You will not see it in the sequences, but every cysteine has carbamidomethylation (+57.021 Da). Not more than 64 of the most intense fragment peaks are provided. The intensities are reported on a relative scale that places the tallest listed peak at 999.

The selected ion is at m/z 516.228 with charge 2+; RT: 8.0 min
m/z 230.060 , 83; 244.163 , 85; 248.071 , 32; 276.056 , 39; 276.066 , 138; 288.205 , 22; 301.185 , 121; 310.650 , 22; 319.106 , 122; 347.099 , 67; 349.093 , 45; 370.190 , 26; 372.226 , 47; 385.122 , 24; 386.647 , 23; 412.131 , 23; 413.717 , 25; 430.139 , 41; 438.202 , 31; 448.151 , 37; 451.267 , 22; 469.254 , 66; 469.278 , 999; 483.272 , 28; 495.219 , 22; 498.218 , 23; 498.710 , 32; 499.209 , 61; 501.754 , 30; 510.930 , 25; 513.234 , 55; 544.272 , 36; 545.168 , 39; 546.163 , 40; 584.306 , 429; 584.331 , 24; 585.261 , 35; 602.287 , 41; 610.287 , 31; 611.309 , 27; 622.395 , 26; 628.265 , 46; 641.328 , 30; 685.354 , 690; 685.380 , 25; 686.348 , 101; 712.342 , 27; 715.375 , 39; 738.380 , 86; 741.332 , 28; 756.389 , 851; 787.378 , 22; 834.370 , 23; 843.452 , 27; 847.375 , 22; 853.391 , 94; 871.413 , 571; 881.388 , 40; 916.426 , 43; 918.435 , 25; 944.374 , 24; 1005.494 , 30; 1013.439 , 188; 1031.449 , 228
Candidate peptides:
1) CDATDPAGPK | 99%
PTMs: only the fixed ones
Explained intensity: 72%
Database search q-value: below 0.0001
Observed mass: 1030.441 Da
Order taken from the database: P9-K10
Peaks accounted for:
244.163 → y2
248.071 → a2
276.066 → b2
301.185 → y3
319.106 → a3
347.099 → b3
370.190 → y8-NH3(2+)
372.226 → y4
430.139 → b4-H2O
448.151 → b4
469.278 → y5
545.168 → b5-H2O
584.306 → y6
685.354 → y7
738.380 → y8-H2O
756.389 → y8
871.413 → y9
1031.449 → precursor

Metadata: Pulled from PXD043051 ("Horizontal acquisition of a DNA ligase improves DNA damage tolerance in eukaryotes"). Sample origin: Adineta vaga. The sample: material: whole animal soluble protein extract. Proteins were proteolysed with trypsin. Data were collected on timsTOF Pro.